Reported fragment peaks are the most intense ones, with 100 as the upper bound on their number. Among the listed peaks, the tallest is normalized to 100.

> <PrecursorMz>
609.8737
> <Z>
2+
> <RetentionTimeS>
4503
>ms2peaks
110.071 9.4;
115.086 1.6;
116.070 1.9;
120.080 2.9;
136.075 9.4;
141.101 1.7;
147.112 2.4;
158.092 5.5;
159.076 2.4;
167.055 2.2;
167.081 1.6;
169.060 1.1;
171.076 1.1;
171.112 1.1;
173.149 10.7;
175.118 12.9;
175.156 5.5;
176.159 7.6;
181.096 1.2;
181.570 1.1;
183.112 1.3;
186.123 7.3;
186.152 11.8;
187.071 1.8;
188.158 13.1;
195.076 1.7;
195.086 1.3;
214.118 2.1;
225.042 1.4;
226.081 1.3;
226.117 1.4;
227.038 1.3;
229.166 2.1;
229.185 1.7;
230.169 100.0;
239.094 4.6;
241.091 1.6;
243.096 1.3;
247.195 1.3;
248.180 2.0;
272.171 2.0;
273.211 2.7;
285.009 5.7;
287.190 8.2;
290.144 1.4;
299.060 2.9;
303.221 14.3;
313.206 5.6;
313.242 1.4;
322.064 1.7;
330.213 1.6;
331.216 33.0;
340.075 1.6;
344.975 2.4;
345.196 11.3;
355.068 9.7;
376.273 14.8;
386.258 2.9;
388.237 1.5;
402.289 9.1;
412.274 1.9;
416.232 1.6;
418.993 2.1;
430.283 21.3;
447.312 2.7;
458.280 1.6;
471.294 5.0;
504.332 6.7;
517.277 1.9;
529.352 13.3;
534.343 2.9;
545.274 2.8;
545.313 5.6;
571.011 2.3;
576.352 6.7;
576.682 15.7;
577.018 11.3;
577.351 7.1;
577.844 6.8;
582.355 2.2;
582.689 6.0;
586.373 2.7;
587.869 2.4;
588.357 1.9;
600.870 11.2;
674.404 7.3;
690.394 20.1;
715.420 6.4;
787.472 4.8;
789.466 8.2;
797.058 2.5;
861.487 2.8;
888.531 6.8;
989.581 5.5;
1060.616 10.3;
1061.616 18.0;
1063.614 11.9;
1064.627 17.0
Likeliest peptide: [+229.1629]-TVVGEQK[+229.1629] (secure, 99%)
Calculated monoisotopic mass: 1217.7385 Da
Mass error: -4.7 ppm
Explained intensity: 42%
Source protein: Serum response factor-binding protein 1 (Srfbp1, Q66H19)
Organism: Rattus norvegicus
Measured neutral mass: 1217.733 Da
Peak identities:
230.169 intact tag
331.216 b1
430.283 b2
690.394 y4
376.273 y1
303.221 a1
529.352 b3
600.870 parent-H2O^2
402.289 a2
789.466 y5
888.531 y6
504.332 y2
715.420 b5
586.373 b4
412.274 b2-H2O

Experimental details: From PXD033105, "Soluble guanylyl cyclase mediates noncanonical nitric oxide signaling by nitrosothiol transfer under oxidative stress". The study's record names Mus musculus and Rattus norvegicus. Peptides were produced with trypsin as the protease. What were the spectra measured on? Q Exactive HF.